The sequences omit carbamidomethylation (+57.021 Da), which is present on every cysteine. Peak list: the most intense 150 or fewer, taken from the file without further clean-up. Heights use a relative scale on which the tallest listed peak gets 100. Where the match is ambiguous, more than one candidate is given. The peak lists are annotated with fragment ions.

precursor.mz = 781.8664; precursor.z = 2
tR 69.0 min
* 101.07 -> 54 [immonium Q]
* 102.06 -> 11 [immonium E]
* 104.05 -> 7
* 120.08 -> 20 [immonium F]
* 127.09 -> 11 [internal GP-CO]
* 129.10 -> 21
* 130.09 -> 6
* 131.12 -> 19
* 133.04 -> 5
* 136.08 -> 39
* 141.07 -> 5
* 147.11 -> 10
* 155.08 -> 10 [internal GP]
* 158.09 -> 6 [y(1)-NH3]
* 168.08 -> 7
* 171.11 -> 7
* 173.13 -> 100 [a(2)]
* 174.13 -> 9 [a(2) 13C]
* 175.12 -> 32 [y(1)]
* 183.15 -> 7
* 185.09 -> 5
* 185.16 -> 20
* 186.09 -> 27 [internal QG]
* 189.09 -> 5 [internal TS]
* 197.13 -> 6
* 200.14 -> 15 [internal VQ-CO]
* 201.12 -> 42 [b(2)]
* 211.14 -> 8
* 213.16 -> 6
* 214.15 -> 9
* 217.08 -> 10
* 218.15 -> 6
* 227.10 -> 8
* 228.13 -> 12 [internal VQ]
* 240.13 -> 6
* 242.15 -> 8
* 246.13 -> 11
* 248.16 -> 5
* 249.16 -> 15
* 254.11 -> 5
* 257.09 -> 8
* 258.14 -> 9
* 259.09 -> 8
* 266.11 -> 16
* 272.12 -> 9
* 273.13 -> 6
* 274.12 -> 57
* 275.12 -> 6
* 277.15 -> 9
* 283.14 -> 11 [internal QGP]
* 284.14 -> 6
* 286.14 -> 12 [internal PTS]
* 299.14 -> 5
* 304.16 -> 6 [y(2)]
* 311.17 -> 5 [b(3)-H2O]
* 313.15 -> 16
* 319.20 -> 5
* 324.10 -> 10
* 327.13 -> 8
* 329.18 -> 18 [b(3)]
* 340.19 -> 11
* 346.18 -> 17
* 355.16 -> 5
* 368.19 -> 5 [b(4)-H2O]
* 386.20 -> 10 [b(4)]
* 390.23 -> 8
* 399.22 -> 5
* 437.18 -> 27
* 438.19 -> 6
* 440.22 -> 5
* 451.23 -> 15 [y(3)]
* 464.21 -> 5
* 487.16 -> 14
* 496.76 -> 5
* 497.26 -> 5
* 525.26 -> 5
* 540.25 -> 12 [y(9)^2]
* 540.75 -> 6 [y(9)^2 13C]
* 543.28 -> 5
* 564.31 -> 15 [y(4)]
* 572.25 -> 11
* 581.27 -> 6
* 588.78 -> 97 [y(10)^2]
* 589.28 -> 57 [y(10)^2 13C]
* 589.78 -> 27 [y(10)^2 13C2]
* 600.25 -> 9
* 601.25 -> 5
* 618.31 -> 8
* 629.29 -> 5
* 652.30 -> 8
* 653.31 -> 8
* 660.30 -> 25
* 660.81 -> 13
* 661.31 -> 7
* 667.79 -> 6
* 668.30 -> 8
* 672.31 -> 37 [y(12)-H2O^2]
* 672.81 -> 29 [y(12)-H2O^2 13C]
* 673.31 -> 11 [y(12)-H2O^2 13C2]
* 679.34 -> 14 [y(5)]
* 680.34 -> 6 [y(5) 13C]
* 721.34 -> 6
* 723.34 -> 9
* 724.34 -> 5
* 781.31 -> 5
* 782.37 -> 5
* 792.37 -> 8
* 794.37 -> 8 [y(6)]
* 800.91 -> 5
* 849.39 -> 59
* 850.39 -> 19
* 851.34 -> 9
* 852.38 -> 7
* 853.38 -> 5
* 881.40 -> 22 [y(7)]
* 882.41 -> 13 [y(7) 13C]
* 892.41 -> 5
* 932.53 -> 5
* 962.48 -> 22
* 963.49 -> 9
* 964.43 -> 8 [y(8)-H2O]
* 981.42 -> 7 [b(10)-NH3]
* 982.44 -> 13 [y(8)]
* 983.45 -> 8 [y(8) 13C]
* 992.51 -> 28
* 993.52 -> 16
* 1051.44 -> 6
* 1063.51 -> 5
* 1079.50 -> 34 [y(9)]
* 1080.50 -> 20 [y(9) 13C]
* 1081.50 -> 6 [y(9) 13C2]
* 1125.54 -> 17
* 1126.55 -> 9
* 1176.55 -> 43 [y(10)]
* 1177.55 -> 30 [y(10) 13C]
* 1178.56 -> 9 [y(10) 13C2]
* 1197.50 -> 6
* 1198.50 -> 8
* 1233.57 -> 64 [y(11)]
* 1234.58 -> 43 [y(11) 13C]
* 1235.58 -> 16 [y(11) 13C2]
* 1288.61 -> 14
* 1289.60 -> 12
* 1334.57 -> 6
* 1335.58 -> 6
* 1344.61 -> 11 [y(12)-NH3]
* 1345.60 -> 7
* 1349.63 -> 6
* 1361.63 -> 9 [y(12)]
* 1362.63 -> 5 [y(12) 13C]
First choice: TVQGPPTSDDIFER as its M+1 isotope (0.90)
Mods: none | Elemental formula: C67H104N18O25 | Theoretical neutral mass: 1560.7420 Da | Cleavages seen: 12 of 13 | Taxon: Homo sapiens | Order taken from the database: T1-V2

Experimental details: This one is from Homo sapiens. Sample details: method: strong cation exchange fractionation; extract: strong cation exchange peptide fraction; fraction: SCX fraction 3. The protease here was trypsin. Fragmentation = HCD.